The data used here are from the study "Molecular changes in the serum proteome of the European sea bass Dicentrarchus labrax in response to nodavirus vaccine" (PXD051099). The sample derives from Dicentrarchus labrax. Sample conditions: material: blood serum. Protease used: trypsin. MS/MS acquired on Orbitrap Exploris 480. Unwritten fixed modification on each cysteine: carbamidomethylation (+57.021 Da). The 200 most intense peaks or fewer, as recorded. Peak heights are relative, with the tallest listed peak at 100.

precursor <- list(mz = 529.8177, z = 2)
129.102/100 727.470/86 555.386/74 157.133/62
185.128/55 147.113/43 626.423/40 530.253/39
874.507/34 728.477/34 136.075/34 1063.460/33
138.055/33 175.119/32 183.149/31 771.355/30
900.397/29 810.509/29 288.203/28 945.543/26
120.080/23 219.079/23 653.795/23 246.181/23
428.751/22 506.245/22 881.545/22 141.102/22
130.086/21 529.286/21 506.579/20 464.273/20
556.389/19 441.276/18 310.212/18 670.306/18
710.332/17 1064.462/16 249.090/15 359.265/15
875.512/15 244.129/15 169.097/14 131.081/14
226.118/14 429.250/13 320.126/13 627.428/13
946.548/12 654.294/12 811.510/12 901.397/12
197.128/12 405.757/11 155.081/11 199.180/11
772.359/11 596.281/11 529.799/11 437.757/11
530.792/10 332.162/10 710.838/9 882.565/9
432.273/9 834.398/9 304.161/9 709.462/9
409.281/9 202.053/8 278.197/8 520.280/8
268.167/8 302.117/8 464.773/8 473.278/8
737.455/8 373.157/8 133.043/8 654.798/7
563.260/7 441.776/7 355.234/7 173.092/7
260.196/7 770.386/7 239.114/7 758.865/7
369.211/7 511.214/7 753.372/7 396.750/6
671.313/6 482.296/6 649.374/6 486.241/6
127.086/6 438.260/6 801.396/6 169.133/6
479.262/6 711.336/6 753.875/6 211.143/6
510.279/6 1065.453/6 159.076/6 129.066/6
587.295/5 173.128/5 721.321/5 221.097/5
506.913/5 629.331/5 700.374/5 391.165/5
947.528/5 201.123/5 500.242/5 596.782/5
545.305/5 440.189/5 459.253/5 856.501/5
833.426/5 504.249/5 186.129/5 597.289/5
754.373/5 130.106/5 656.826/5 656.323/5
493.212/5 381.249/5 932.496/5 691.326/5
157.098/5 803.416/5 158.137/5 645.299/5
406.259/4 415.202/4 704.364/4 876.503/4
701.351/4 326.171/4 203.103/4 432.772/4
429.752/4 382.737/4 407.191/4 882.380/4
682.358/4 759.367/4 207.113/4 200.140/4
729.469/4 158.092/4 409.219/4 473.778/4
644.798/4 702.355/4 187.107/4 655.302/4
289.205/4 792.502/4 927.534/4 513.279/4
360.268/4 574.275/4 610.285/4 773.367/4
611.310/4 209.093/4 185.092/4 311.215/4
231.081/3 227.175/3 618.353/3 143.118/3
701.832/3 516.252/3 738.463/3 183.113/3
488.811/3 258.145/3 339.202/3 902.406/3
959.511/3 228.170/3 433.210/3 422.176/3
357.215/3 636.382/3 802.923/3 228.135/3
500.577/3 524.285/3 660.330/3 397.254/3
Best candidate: IAM[Oxidation]TAPVIVK
Estimated probability: 0.99
Formula: C48H87N11O13S; Precursor error: +0.3 ppm; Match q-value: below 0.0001; Protein match: Heme-binding protein 1 (soul5, A0A8C4H5Q2); Position in protein: 101-110; Organism: Dicentrarchus labrax; Order not fixed by the main ion series: P6-V7
What each peak is: 129.102 (y1-H2O) | 130.086 (y1-NH3) | 130.106 (y1-H2O 13C) | 147.113 (y1) | 157.133 (a2) | 158.137 (a2 13C) | 185.128 (b2) | 186.129 (b2 13C) | 228.170 (y2-H2O) | 246.181 (y2) | 268.167 (b3-CH4SO) | 278.197 (y5 2+) | 302.117 (int AM[Oxidation]T-H2O) | 310.212 (int PVI) | 311.215 (int PVI 13C) | 320.126 (int AM[Oxidation]T) | 332.162 (b3) | 355.234 (y7-H2O 2+) | 359.265 (y3) | 360.268 (y3 13C) | 369.211 (b4-CH4SO) | 381.249 (int APVI) | 391.165 (int AM[Oxidation]TA) | 405.757 (y8-CH4SO 2+) | 406.259 (y8-CH4SO 2+ 13C) | 409.281 (int PVIV) | 415.202 (b4-H2O) | 428.751 (y8-H2O 2+) | 429.250 (y8-H2O 2+ 13C) | 429.752 (y8-H2O 2+ 13C2) | 433.210 (b4) | 437.757 (y8 2+) | 438.260 (y8 2+ 13C) | 441.276 (y9-CH4SO 2+) | 441.776 (y9-CH4SO 2+ 13C) | 464.273 (y9-H2O 2+) | 464.773 (y9-H2O 2+ 13C) | 473.278 (y9 2+) | 473.778 (y9 2+ 13C) | 486.241 (b5-H2O) | 504.249 (b5) | 555.386 (y5) | 556.389 (y5 13C) | 626.423 (y6) | 627.428 (y6 13C) | 682.358 (b7-H2O) | 700.374 (b7) | 709.462 (y7-H2O) | 727.470 (y7) | 728.477 (y7 13C) | 810.509 (y8-CH4SO) | 811.510 (y8-CH4SO 13C) | 856.501 (y8-H2O) | 874.507 (y8) | 875.512 (y8 13C) | 881.545 (y9-CH4SO) | 927.534 (y9-H2O) | 945.543 (y9) | 946.548 (y9 13C)